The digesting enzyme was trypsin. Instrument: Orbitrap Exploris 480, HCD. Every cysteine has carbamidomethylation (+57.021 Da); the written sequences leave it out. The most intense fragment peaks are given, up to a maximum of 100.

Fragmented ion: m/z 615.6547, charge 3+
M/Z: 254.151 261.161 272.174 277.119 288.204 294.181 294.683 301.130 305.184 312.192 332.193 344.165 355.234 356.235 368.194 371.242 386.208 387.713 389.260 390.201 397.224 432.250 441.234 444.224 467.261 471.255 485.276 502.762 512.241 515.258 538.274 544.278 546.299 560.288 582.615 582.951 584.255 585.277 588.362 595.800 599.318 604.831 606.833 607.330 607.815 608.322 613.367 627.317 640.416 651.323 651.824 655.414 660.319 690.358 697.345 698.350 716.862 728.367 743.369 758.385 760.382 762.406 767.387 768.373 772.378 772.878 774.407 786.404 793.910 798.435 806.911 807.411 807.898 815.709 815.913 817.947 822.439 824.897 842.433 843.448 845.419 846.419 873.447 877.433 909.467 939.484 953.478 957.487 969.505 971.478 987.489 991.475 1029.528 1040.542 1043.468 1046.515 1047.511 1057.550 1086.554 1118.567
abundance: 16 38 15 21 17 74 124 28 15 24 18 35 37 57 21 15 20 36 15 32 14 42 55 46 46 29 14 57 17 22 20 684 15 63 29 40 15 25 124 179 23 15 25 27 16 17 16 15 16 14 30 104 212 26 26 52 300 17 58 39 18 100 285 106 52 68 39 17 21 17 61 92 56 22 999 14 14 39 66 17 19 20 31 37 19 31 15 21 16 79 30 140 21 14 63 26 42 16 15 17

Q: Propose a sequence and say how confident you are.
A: TLPTLEWTEADGTVRR [99%]

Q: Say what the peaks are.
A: 294.18 [b3-H2O]; 294.68 [y5²⁺]; 312.19 [b3]; 387.71 [y7²⁺]; 441.23 [internal PTLE]; 502.76 [y9²⁺]; 544.28 [y14³⁺]; 588.36 [y5]; 595.80 [y10²⁺]; 627.32 [internal PTLEW]; 651.32 [y11-H2O²⁺]; 660.32 [y11²⁺]; 716.86 [y12²⁺]; 758.39 [y13-H2O²⁺]; 767.39 [y13²⁺]; 806.91 [y14-H2O²⁺]; 807.41 [y14-NH3²⁺]; 815.91 [y14²⁺]; 987.49 [y9-NH3]